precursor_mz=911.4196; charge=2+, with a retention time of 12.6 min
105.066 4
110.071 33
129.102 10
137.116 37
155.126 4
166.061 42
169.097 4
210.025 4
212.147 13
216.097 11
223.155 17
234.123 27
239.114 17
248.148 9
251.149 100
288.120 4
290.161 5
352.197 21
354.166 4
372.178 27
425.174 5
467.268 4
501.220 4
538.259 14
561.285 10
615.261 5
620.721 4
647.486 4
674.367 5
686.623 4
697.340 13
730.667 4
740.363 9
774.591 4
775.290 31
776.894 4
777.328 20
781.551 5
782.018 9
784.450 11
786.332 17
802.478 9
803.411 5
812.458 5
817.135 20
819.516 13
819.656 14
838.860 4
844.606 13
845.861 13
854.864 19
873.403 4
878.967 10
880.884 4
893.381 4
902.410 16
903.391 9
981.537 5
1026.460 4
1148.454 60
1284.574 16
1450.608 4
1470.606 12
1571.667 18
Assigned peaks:
| m/z | ion |
|---|---|
| 155.126 | y1+ |
| 212.147 | y2+ |
| 372.178 | y3+ |
| 501.220 | y4+ |
| 615.261 | y5+ |
| 775.290 | y6+ |
| 1148.454 | y9+ |
| 1284.574 | y10+ |
| 1470.606 | y12+ |
| 1571.667 | y13+ |
| 786.332 | y13++ |
| 854.864 | y14++ |
| 251.149 | b2+ |
| 352.197 | b3+ |
| 538.259 | b5+ |
| 674.367 | b6+ |
| 137.116 | y1-H2O+ |
| 354.166 | y3-H2O+ |
| 777.328 | y13-H2O++ |
| 845.861 | y14-H2O++ |
| 223.155 | a2+ |
| 902.410 | precursor-H2O++ |
| 239.114 | int. HT |
| 288.120 | int. TGE |
| 425.174 | int. HTGE |
| 110.071 | imm H |
Proposed sequence: IHTGEK[Label:13C(6)15N(2)]PFEC[Carbamidomethyl]NEC[Carbamidomethyl]GK[Label:13C(6)15N(2)] (90%)
Molecular formula: C63[13C]12H116N18[15N]4O26S2 | Calculated monoisotopic mass: 1820.8157 Da | Intensity explained: 62% | Cleavages seen: 11 of 14 | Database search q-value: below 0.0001

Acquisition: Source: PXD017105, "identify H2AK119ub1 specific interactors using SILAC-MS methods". In terms of species, the sample is from Homo sapiens. Conditions of this sample: strain: HEK293T; material: nuclear extract pull-down; extract: mononucleosome pull-down, in-gel digest; bait: H2AK119ub1 mononucleosome and unmodified H2A mononucleosome mixed. Enzyme: trypsin. Precursors were fragmented using HCD; instrument: Q Exactive.